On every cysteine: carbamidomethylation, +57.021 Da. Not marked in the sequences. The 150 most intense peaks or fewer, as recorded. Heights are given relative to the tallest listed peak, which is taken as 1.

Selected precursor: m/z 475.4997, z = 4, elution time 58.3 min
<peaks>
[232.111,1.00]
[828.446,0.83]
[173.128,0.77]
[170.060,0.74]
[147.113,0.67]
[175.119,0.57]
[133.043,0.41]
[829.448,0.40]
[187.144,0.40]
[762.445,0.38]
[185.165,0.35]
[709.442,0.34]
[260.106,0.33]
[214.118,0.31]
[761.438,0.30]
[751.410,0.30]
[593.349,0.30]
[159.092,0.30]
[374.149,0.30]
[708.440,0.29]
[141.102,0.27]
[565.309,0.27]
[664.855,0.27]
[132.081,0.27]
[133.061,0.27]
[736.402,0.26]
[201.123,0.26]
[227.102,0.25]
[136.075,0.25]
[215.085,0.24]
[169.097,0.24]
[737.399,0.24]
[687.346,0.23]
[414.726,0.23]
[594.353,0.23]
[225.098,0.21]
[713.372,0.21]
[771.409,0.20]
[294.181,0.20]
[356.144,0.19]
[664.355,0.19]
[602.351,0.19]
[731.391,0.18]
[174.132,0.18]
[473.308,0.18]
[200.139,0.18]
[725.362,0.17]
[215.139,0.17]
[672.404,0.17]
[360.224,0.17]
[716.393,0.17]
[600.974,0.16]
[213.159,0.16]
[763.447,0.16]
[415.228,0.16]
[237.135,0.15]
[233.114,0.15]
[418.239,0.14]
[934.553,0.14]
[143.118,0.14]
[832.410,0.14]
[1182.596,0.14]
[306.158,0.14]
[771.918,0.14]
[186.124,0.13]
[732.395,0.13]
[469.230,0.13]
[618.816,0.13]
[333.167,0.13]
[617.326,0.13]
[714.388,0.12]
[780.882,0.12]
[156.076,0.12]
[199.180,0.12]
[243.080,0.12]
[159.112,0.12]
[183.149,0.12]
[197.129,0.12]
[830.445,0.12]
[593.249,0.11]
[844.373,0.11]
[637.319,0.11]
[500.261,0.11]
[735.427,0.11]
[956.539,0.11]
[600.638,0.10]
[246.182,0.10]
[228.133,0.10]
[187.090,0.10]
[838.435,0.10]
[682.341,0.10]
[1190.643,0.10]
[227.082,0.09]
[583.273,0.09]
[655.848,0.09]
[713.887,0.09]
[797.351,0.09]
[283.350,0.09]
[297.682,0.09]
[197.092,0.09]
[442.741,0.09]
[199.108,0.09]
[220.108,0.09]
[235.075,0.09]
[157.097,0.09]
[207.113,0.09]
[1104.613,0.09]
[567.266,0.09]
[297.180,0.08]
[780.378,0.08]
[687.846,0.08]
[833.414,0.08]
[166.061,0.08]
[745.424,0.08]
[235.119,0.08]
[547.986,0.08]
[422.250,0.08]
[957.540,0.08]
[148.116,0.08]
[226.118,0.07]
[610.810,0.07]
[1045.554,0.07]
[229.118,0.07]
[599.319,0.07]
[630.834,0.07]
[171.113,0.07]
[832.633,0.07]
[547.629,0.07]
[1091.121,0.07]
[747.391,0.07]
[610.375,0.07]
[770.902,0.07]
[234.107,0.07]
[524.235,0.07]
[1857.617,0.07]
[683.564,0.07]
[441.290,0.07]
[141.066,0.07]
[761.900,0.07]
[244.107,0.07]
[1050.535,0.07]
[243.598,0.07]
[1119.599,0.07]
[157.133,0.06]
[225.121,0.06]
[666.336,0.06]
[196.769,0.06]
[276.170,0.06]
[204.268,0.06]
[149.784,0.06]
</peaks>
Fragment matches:
y1+ +K 147.11
y2+ +V 246.18
y3+ +N 360.22
y4+ +L 473.31
y5+ +E 602.35
y6+ +E 731.39
y7+ +P 828.45
y7++ 414.73
y8+ +K 956.54
y10+ +SF 1190.64
y11++ +H 664.36
y12++ +V 713.89
y13++ +N 770.90
y15+++ +CV 600.64
b2+ +VC 260.11
y13-H2O++ 761.90
a2+ 232.11
int. PEE 356.14
int. CVN 374.15
int. PEEL 469.23
int. HSFK 500.26
int. PEELN 583.27
int. PEELNV 682.34
C(cam) immonium 133.04
y1+ iso1 148.12
a2+ iso1 233.11
y7++ iso1 415.23
y15+++ iso1 600.97
y11++ iso1 664.86
y12++ iso1 714.39
y6+ iso1 732.40
y7+ iso1 829.45
y7+ iso2 830.45
y8+ iso1 957.54
Hits:
1. VCVNVHSFKPEELNVK - 99%
Modifications: only the fixed ones; Formula: C84H135N23O25S; Share of listed intensity explained: 30%; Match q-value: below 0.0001; Organism: Dicentrarchus labrax; Precursor neutral mass: 1897.970 Da; Residues whose order the peaks leave open: S7-F8

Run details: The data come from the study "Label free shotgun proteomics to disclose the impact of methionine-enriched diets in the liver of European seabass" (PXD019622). Sample organism: Dicentrarchus labrax. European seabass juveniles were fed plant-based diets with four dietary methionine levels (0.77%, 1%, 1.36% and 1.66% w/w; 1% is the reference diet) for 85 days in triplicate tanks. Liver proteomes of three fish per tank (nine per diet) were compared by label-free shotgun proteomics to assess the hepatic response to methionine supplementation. Sample conditions: material: liver; time: 85 days of feeding. The proteins were cleaved with trypsin. Measurements were performed with Q Exactive as the instrument.